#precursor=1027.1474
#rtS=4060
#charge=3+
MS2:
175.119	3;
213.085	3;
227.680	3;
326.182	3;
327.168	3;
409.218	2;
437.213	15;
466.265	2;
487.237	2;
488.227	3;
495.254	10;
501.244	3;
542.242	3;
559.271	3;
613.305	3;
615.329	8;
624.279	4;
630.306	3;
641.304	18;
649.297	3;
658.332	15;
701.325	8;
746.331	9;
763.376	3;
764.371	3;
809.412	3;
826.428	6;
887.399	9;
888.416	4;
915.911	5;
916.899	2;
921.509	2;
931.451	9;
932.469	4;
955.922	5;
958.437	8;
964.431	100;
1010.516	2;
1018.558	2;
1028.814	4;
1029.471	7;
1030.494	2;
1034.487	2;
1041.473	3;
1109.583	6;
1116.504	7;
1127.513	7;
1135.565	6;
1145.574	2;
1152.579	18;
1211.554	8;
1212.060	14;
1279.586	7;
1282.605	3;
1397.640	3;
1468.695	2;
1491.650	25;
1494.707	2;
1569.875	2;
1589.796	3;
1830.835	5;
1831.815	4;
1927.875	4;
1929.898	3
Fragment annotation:
- 175.119: y1 +R
- 501.244: y3 +YY
- 701.325: y5 +AE
- 887.399: y6 +W
- 958.437: y7 +A
- 1029.471: y8 +A
- 1116.504: y9 +S
- 1279.586: y10 +Y
- 1491.650: y12 +PD
- 746.331: y12 2+
- 915.911: y16 2+
- 1927.875: y17 +P
- 964.431: y17 2+
- 1127.513: y21 2+
- 1211.554: y23 2+ +PA
- 488.227: b4
- 559.271: b5 +A
- 658.332: b6 +V
- 826.428: b8 +PA
- 1152.579: b12
- 955.922: y17-NH3 2+
- 542.242: b5-NH3
- 641.304: b6-NH3
- 1135.565: b12-NH3
- 213.085: int. PD
- 327.168: int. APTG
- 437.213: int. PPGGQ
- 495.254: int. PAPTGA
- 1212.060: y23 2+ 13C
Putative peptide: K[+43.0058]MGQAVPAPTGAPPGGQPDYSAAWAEYYR, probability 0.85; or anything else, probability 0.15
Mods: carbamylation on K1
Calculated mass: 3078.4294 Da
Error: -2.9 ppm
Intensity explained: 74%
From protein: Far upstream element-binding protein 1 (FUBP1, Q96AE4)

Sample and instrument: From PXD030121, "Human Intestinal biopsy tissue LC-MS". Sample: Homo sapiens. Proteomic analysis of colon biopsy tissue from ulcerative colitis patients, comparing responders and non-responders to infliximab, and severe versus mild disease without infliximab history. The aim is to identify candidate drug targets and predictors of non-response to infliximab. Experimental condition: material: colon biopsy tissue; clinical group: severe ulcerative colitis; treatment: none (no infliximab history). Digestion: trypsin. The spectra come from Orbitrap Exploris 480, and fragmentation was by HCD.